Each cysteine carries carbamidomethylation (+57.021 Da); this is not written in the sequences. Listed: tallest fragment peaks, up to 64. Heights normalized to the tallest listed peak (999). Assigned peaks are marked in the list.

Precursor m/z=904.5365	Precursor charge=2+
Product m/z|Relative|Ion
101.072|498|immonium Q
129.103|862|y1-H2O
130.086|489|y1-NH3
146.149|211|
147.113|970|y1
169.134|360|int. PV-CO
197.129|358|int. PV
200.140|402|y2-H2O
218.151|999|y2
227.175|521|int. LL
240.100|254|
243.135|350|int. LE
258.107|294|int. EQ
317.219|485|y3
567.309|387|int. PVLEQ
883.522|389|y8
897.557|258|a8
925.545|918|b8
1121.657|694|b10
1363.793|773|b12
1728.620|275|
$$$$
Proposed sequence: ISNIRDLLPVLEQVAK
Certainty: highly likely
PTMs: none | Monoisotopic mass: 1807.0567 Da | Error: +0.9 ppm | Matched intensity: 93% | Bonds covered: 6 of 15 | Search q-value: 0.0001 | Protein: Chaperonin GroEL (groEL, Q0KDR7) | Protein's organism: Cupriavidus necator | Measured neutral mass: 1807.058 Da

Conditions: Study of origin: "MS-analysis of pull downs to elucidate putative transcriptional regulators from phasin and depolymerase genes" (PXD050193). Source organism: Cupriavidus necator H16. Experimental condition: strain: Re2058/pCB113 (derived from H16); material: promoter pull-down eluate from crude protein extract; medium: mineral salts medium with canola oil and urea; treatment: promoter DNA pull-down. Protease: trypsin. The spectra were recorded on Q Exactive HF. Charge deconvolution was applied to those fragments whose charge was readable.